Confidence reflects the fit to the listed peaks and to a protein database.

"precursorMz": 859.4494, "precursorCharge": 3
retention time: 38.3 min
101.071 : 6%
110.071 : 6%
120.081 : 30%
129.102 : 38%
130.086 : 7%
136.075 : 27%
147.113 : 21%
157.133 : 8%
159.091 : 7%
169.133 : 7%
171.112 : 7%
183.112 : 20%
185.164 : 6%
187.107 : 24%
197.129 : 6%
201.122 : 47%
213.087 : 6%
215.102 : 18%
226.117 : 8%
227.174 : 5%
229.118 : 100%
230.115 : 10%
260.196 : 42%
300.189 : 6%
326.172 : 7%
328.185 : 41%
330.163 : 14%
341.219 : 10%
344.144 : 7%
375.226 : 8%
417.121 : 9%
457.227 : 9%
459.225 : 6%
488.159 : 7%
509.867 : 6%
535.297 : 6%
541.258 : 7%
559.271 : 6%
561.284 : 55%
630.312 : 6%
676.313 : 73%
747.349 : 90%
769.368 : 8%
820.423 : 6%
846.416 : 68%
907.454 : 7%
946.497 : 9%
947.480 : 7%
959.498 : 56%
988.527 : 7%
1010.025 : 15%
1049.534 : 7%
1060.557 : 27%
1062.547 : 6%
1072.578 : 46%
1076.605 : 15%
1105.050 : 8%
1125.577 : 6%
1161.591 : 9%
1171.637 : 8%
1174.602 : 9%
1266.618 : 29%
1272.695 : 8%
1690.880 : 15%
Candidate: LDVETGATVEFDKVLLVAN[+0.9840]GEDIK, probability 99%
Mods: deamidation on N19
Molecular formula: C114H186N26O41
Calculated mass: 2575.3269 Da
Protein match: Large ribosomal subunit protein bL21 (rplU, Q9KUT0)
Position in protein: 25-48
Protein's organism: Vibrio cholerae
Marked peaks:
y1: 147.113
y2: 260.196
y3: 375.226
y5: 561.284
y6: 676.313
y7: 747.349
y8: 846.416
y9: 959.498
y10: 1072.578
y11: 1171.637
y15: 1690.880
y19^2: 1010.025
y20^2: 1060.557
y22^2: 1174.602
b2: 229.118
b3: 328.185
b4: 457.227
y1-H2O: 129.102
y1-NH3: 130.086
b8-H2O: 769.368
a2: 201.122
a3: 300.189
int. VA: 171.112
int. DV-CO: 187.107
int. DV: 215.102
int. LL: 227.174
int. VET: 330.163
int. DVE: 344.144
int. N[+0.9840]GED: 417.121
F immonium: 120.081

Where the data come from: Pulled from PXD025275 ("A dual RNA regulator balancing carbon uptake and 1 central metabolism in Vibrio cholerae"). Organism: Vibrio cholerae O1 biovar El Tor str. N16961. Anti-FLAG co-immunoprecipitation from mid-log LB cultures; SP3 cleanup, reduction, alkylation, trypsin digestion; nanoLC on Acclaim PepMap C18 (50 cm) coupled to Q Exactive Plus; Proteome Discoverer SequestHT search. Sample details: material: cell lysate immunoprecipitate; genotype: wild type with SPA-tagged vcdP over-expression plasmid; treatment: anti-FLAG pull-down; medium: LB; time: mid-log phase. Digestion was done with trypsin. Recorded with HCD fragmentation (instrument: Q Exactive Plus).